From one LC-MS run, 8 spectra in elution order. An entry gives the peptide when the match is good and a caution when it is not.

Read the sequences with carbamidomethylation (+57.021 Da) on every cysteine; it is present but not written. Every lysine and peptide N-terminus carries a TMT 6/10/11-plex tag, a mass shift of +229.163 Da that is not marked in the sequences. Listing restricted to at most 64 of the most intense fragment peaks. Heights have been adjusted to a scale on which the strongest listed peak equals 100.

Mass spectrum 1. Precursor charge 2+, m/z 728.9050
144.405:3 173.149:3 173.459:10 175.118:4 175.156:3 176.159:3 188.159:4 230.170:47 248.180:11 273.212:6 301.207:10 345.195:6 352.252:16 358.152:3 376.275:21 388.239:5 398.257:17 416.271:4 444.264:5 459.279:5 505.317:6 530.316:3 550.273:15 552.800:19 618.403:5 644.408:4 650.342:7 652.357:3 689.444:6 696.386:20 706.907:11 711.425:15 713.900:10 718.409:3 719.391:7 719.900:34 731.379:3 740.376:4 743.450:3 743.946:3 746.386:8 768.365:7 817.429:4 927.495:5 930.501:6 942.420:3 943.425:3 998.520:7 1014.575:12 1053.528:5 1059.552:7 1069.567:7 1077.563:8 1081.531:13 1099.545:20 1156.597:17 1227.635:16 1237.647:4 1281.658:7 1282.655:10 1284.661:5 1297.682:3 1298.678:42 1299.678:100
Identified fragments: 230.170 is tag ion, 273.212 is a1, 301.207 is b1, 376.275 is y1, 388.239 is b2, 459.279 is b3, 505.317 is y2, 530.316 is b4, 618.403 is y3, 689.444 is y4, 719.900 is parent-H2O 2+, 740.376 is a6, 768.365 is b6, 927.495 is y6, 998.520 is y7, 1069.567 is y8, 1081.531 is b9, 1156.597 is y9
Potential peptides: {"ASAASEAIEK + a sodium ion in place of a proton (+21.982 Da) (site open)": "fairly confident, 90%"}

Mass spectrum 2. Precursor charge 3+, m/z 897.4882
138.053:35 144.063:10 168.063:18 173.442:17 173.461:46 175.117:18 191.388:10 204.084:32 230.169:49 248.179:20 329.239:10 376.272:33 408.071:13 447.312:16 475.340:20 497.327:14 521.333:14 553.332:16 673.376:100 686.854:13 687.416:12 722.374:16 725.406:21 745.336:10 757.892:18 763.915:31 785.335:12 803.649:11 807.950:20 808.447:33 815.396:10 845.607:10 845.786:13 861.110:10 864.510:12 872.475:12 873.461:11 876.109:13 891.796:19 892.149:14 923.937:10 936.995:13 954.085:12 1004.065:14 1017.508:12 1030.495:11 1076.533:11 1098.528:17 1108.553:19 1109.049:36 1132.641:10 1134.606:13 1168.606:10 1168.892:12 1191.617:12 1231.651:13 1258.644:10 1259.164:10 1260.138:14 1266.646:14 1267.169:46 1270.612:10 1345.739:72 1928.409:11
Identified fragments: 230.169 is tag ion, 376.272 is y1, 475.340 is y2, 687.416 is y4, 807.950 is b7 2+, 808.447 is b7 2+ M+1, 872.475 is b8 2+, 891.796 is parent-NH3 3+, 936.995 is b9 2+, 1076.533 is y7, 1108.553 is b12 2+, 1109.049 is b12 2+ M+1
Potential peptides: {"KKEEFQDEEMPDVK, carrying a sodium ion in place of a proton (+21.982 Da) at an undetermined site": "tentative, 40%"}

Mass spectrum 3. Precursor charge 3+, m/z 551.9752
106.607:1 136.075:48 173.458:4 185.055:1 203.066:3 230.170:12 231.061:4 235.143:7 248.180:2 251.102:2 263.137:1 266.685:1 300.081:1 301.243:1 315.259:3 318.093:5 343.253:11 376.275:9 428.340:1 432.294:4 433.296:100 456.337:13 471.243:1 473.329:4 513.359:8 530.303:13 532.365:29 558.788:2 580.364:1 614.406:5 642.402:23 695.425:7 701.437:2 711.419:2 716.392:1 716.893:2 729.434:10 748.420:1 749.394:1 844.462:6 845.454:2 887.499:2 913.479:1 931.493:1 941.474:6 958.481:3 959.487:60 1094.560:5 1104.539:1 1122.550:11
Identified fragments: 136.075 is Y immonium, 185.055 is int(SN[+0.9840]-H2O), 203.066 is int(SN[+0.9840]), 230.170 is tag ion, 231.061 is int(N[+0.9840]D), 235.143 is int(YV-CO), 263.137 is int(YV), 266.685 is y3 2+, 300.081 is int(SN[+0.9840]D-H2O), 315.259 is a1, 318.093 is int(SN[+0.9840]D), 343.253 is b1, 376.275 is y1, 428.340 is a2, 433.296 is y2, 456.337 is b2, 513.359 is b3, 532.365 is y3, 614.406 is a4, 642.402 is b4, 695.425 is y4, 701.437 is a5, 711.419 is b5-H2O, 729.434 is b5, 844.462 is b6, 931.493 is a7, 941.474 is b7-H2O, 959.487 is b7, 1094.560 is a8, 1104.539 is b8-H2O, 1122.550 is b8
Potential peptides: {"LIGESN[+0.9840]DYVGK": "confident, 99%"}
Order taken from the database: none

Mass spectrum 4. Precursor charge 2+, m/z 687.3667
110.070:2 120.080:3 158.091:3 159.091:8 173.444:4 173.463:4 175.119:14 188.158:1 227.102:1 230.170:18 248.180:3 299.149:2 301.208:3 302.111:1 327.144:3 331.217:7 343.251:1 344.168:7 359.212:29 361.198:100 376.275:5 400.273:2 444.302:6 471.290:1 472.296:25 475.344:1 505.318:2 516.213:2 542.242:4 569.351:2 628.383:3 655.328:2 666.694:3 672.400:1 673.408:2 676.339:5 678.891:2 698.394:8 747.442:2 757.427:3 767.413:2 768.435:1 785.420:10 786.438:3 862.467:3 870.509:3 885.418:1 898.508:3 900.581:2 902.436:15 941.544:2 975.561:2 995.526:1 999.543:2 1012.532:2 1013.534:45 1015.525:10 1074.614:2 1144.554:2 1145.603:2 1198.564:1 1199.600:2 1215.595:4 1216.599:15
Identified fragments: 158.091 is y1-NH3, 159.091 is W immonium, 175.119 is y1, 227.102 is int(PE), 230.170 is tag ion, 302.111 is int(DW), 331.217 is a1, 344.168 is y2-NH3, 359.212 is b1, 361.198 is y2, 444.302 is a2, 472.296 is b2, 542.242 is int(PESID), 569.351 is b3, 676.339 is y5, 698.394 is b4, 757.427 is a5, 767.413 is b5-H2O, 785.420 is b5, 870.509 is a6, 885.418 is y7-NH3, 898.508 is b6, 902.436 is y7, 995.526 is b7-H2O, 1013.534 is b7, 1015.525 is y8
Potential peptides: {"ELPESIDWR": "confident, 99%"}
Cleavage: one end was not made by the enzyme
Order taken from the database: none

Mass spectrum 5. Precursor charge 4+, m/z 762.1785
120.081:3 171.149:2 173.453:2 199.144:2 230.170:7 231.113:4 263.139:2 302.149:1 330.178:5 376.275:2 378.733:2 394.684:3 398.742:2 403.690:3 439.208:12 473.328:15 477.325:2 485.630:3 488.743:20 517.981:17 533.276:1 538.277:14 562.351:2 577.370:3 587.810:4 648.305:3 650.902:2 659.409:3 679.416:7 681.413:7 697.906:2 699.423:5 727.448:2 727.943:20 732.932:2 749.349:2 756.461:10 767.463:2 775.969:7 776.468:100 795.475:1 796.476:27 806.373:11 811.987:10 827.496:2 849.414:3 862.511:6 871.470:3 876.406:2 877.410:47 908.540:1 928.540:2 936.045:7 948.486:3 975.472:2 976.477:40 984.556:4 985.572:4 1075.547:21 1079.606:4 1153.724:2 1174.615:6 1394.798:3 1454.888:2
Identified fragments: 120.081 is F immonium, 171.149 is int(VV-CO), 199.144 is int(VV), 230.170 is tag ion, 302.149 is int(PGF), 376.275 is y1, 398.742 is y5 2+, 473.328 is y2, 485.630 is y9 3+, 517.981 is y10 3+, 533.276 is b3, 562.351 is int(GFK), 577.370 is y6 2+, 648.305 is b4, 650.902 is y7 2+, 659.409 is int(PGFK), 679.416 is y8 2+, 681.413 is y4-H2O, 699.423 is y4, 727.943 is y9 2+, 749.349 is b5, 756.461 is int(PPGFK), 767.463 is y10-H2O 2+, 776.468 is y10 2+, 796.476 is y5, 806.373 is b6, 811.987 is y11 2+, 849.414 is a7, 862.511 is y12 2+, 877.410 is b7, 936.045 is y13 2+, 948.486 is a8, 976.477 is b8, 985.572 is y14 2+, 1075.547 is b9, 1153.724 is y6, 1174.615 is b10, 1454.888 is y9
Potential peptides: {"TSDDTGAVVVFTAPPGFKPPEPK at M+1": "confident, 99%"}
Order taken from the database: T1-D3, P20-E21

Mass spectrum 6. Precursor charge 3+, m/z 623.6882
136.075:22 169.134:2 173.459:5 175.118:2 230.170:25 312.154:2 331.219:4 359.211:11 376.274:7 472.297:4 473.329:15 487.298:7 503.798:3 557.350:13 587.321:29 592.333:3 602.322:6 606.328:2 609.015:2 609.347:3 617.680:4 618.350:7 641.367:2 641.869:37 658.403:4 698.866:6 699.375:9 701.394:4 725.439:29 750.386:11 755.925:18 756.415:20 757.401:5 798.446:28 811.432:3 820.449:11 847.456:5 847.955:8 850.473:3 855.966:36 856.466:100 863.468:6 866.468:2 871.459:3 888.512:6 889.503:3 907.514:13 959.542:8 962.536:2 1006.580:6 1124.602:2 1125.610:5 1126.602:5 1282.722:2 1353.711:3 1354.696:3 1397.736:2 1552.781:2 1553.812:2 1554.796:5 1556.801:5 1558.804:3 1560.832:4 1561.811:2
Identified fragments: none made
Potential peptides: unidentified

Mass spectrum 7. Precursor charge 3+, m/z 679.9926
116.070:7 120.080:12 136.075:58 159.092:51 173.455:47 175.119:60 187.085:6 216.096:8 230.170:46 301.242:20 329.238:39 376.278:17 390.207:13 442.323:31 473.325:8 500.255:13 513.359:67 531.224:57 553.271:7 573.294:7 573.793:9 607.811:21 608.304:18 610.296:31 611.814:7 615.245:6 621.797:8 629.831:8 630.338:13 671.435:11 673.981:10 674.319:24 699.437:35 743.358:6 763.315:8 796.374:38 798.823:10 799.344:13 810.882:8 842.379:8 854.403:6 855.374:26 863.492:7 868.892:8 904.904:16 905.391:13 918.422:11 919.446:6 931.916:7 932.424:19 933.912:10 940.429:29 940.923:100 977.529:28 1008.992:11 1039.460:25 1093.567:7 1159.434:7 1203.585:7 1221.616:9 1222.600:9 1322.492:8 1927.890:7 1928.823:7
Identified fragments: 136.075 is Y immonium, 159.092 is W immonium, 175.119 is y1, 216.096 is int(SQ), 230.170 is tag ion, 301.242 is a1, 329.238 is b1, 390.207 is y3, 442.323 is b2, 513.359 is b3, 553.271 is y4, 610.296 is y5, 673.981 is parent-H2O 3+, 674.319 is parent-NH3 3+, 699.437 is b4, 763.315 is y11 2+, 796.374 is y6, 798.823 is y12 2+, 855.374 is y13 2+, 1039.460 is y8, 1159.434 is y9-NH3, 1322.492 is y10-NH3
Potential peptides: {"VIAWYDNEWGYSQR and a sodium ion in place of a proton (+21.982 Da), position not fixed by the fragments": "fairly confident, 90%"}

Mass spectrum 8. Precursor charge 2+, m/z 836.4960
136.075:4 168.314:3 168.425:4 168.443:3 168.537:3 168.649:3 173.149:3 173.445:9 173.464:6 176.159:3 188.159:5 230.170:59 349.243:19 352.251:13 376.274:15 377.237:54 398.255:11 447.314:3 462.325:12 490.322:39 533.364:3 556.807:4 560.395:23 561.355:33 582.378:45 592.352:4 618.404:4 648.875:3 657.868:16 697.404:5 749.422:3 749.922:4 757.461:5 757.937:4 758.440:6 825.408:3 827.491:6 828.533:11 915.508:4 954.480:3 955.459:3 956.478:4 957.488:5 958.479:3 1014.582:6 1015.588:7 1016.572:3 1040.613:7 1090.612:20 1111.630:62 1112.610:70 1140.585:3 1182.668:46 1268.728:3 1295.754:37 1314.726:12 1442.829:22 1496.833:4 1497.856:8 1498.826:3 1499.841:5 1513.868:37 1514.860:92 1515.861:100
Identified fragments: 230.170 is tag ion, 349.243 is a1, 376.274 is y1, 377.237 is b1, 447.314 is y2, 462.325 is a2, 490.322 is b2, 533.364 is a3, 560.395 is y3, 561.355 is b3, 697.404 is y4, 827.491 is parent-H2O 2+, 915.508 is y6, 1014.582 is y7, 1015.588 is y7 M+1, 1111.630 is y8, 1182.668 is y9, 1295.754 is y10
Potential peptides: {"FIAPVFADLAK with a sodium ion in place of a proton (+21.982 Da) (unlocalised)": "fairly confident, 90%"}

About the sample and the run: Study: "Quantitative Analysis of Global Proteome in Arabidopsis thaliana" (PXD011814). The sample was prepared from Arabidopsis thaliana. The sample: material: seedling. Digestion of the proteins employed trypsin. The measurements used Q Exactive as the mass spectrometer and HCD for fragmentation.